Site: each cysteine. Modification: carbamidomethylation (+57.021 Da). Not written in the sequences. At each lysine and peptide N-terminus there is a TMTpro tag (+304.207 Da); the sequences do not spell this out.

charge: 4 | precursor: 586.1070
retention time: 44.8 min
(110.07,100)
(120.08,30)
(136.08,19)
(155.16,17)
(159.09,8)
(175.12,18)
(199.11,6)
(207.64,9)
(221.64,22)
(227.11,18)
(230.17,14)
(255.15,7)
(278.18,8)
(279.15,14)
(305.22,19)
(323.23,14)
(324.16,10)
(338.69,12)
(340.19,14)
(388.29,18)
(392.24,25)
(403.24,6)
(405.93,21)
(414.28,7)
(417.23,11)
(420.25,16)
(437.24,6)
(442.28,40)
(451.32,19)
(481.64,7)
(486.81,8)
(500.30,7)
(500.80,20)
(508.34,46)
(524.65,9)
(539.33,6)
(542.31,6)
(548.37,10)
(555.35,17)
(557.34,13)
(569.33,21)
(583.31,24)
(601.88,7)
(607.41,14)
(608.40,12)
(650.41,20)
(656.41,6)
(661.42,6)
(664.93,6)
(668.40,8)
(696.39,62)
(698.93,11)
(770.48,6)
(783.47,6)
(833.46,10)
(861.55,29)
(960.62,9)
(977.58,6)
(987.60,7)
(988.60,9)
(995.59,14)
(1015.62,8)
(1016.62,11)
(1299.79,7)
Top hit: HLLDKINEYVGK 0.99
PTMs: only the fixed ones
Chemical formula: C89[13C]21H180N20[15N]6O28
Calculated mass: 2340.3987 Da
Bonds covered: 10 of 11
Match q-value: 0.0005
Protein match: Hamartin (Tsc1, Q9EP53)
Observed mass: 2340.399 Da
Peaks accounted for: 110.07 -> imm H, 136.08 -> imm Y, 221.64 -> b1++, 278.18 -> b2++, 305.22 -> whole tag, 392.24 -> b4++, 405.93 -> b5+++, 414.28 -> a1, 442.28 -> b1, 451.32 -> y1, 481.64 -> b7+++, 508.34 -> y2, 524.65 -> b8+++, 607.41 -> y3, 608.40 -> b5++, 661.42 -> int. LDK, 664.93 -> b6++, 770.48 -> y4, 783.47 -> b4

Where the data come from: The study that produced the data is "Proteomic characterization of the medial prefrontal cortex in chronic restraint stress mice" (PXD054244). The sample was sourced from Mus musculus. The sample: material: medial prefrontal cortex. Proteolytic enzyme: trypsin. These spectra were measured on Orbitrap Fusion Lumos.